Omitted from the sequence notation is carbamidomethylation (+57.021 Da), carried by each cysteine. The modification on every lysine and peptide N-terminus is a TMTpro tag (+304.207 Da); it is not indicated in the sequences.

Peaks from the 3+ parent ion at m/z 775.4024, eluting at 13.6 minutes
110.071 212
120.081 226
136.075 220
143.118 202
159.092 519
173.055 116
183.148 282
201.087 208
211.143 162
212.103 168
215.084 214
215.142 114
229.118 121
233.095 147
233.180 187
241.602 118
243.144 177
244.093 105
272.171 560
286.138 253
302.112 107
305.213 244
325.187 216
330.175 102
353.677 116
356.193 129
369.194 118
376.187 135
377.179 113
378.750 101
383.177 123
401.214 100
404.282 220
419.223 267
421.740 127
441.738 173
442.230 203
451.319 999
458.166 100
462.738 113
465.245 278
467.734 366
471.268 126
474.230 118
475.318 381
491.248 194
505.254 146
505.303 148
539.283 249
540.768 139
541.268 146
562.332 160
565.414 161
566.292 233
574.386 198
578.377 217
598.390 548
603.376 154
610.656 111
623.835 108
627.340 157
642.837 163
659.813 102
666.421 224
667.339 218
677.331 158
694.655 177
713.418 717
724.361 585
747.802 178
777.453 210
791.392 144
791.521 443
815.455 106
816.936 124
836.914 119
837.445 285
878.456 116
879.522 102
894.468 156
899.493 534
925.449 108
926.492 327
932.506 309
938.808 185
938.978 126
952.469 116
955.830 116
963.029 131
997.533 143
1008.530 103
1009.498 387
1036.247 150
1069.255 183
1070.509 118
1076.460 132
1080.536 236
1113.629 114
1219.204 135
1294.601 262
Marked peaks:
y_1 +K: 451.319
y_2 +F: 598.390
y_3 +D: 713.418
y_4 +W: 899.493
y_6 +TI: 1113.629
b_1 +C: 465.245
b_2 +T: 566.292
b_3 +T: 667.339
b_4 +G: 724.361
b_5 +I: 837.445
b_6 +D: 952.469
b_7 +G: 1009.498
b_8 +A: 1080.536
y_4-NH3++: 441.738
b_10-H2O: 1294.601
int DGA: 244.093
int GID: 286.138
immonium F: 120.081
immonium W: 159.092
whole tag: 305.213
First choice: CTTGIDGAMTIWDFK, 0.99
PTMs: only the fixed ones | Molecular formula: C91[13C]14H164N20[15N]4O30S2 | Monoisotopic mass: 2323.1838 Da | Mass error: +0.7 ppm | Explained intensity: 34% | Peptide ends: one end was not made by the enzyme | Order taken from the database: T10-I11

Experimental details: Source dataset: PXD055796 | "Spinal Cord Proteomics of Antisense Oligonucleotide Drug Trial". This sample is of Homo sapiens origin. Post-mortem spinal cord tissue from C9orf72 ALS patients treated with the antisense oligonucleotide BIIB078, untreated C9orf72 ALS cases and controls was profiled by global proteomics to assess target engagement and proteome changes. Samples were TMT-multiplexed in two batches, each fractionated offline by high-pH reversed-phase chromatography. Conditions of this sample: run type: fraction series; material: spinal cord tissue; extract: high-pH reversed-phase peptide fraction; fraction: 05. Peptides were produced with trypsin as the protease. Recorded with HCD fragmentation (instrument: Orbitrap Astral).